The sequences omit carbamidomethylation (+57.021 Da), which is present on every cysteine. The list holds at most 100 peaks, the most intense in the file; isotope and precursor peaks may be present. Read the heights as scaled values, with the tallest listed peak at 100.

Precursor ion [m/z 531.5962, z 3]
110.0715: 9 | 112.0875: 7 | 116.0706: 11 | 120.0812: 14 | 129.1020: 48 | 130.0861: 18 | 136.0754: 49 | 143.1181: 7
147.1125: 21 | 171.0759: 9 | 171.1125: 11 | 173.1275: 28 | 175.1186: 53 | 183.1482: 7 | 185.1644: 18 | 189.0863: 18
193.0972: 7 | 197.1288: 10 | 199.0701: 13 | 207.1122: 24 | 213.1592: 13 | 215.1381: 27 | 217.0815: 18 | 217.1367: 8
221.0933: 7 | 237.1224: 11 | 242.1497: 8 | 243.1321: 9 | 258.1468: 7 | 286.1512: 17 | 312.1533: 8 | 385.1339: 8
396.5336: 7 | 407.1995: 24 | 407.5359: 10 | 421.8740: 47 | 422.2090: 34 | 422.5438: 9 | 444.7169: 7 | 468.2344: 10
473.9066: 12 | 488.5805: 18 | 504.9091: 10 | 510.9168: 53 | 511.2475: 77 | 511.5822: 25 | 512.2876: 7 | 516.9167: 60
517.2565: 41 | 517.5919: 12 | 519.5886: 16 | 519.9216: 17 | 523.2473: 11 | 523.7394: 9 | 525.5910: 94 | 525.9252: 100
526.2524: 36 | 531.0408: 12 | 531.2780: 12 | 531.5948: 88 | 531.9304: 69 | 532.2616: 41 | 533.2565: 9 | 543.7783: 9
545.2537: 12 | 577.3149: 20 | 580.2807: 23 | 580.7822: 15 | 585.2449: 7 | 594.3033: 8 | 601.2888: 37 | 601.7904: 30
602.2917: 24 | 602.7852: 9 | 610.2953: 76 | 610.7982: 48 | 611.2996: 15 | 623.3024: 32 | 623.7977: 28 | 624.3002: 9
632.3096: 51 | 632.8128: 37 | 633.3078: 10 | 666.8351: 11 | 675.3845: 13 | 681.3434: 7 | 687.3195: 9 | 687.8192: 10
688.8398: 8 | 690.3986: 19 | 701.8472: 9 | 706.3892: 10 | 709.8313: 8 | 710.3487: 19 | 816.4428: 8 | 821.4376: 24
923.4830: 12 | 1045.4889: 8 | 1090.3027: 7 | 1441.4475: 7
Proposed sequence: ESIPTIAHGVVFER plus a calcium ion in place of two protons (+37.947 Da), site not determined
Assignment confidence: 40%
Neutral mass: 1591.767 Da
Peak annotations: {"110.0715": "H immonium", "112.0875": "R-NH3 immonium", "120.0812": "F immonium", "175.1186": "y1", "189.0863": "a2", "199.0701": "b2-H2O", "217.0815": "b2", "312.1533": "b3-H2O", "421.8740": "y11³⁺", "422.2090": "y11³⁺+i", "422.5438": "y11³⁺+2i", "488.5805": "y13³⁺", "525.5910": "precursor-H2O³⁺", "525.9252": "precursor-NH3³⁺", "531.5948": "precursor³⁺", "531.9304": "precursor³⁺+i", "532.2616": "precursor³⁺+2i", "533.2565": "y9²⁺", "623.3024": "y11-H2O²⁺", "632.3096": "y11²⁺", "632.8128": "y11²⁺+i", "687.3195": "y5", "709.8313": "b13²⁺"}

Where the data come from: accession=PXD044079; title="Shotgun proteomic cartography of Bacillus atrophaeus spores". The sample comes from Bacillus atrophaeus ATCC 9372. The sample: strain: ATCC 9372; material: spores; extract: SDS-PAGE single band, trypsin digest. Proteolysis was carried out with trypsin. Data acquired on Q Exactive HF.